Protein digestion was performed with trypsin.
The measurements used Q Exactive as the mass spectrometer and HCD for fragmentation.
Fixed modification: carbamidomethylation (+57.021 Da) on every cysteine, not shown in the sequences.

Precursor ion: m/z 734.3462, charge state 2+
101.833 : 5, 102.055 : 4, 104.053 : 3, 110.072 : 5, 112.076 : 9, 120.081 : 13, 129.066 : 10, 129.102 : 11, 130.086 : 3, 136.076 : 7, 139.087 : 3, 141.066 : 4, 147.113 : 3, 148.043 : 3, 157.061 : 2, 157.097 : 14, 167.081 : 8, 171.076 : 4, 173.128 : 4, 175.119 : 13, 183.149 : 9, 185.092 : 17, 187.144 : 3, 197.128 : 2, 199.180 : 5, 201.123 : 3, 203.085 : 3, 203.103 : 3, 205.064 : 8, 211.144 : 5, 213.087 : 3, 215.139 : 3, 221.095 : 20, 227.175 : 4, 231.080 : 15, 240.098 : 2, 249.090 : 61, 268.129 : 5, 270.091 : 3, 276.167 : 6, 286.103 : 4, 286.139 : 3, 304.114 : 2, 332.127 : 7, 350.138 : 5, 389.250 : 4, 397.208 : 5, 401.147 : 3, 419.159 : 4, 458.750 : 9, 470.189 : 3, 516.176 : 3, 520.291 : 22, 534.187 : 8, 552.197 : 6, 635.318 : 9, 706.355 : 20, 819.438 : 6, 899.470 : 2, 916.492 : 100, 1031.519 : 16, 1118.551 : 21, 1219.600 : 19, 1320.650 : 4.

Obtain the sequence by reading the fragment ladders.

The 2+ precursor at m/z 734.3462 corresponds to a neutral mass of 1466.678 Da.

Series: y; read from: C-terminus; start: water plus a proton (19.018):
y1 175.119: +156.101 = R
y2 276.167: +101.048 = T
y3 389.250: +113.083 = L/I
y4 520.291: +131.041 = M
y5 635.318: +115.027 = D
y6 706.355: +71.037 = A
y7 819.438: +113.083 = L/I
y8 916.492: +97.054 = P
y9 1031.519: +115.027 = D
y10 1118.551: +87.032 = S
y11 1219.600: +101.049 = T
y12 1320.650: +101.050 = T
MH+ - last y ion: 147.04 = M(+15.99)

b fragments, read from the N-terminus, starting with one proton (1.007):
b2 249.090: +248.083 = a gap, perhaps M(+15.99) + T
b3 350.138: +101.048 = T
b5 552.197: +202.059 = a gap, perhaps A + M, or D + S

Peptide match M[+15.9949]TTSDPIADMLTR; calc. mass 1466.675 Da. These steps cannot tell L from I.

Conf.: 0.99
Fragment ions: imm(M) = 104.053; y1 = 175.119; internal PI-CO = 183.149; b2-CH4SO = 185.092; internal LT-CO = 187.144; internal LT-H2O = 197.128; internal TT = 203.103; internal PI = 211.144; internal DP = 213.087; internal LT = 215.139; a2 = 221.095; b2-H2O = 231.080; b2 = 249.090; y2 = 276.167; internal TSD-H2O = 286.103; b3-CH4SO = 286.139; internal TSD = 304.114; b3-H2O = 332.127; b3 = 350.138; y3 = 389.250; internal DPIA = 397.208; b4-H2O = 419.159; y8^2 = 458.750; y4 = 520.291; b5-H2O = 534.187; b5 = 552.197; y5 = 635.318; y6 = 706.355; y7 = 819.438; y8-NH3 = 899.470; y8 = 916.492; y9 = 1031.519; y10 = 1118.551; y11 = 1219.600; y12 = 1320.650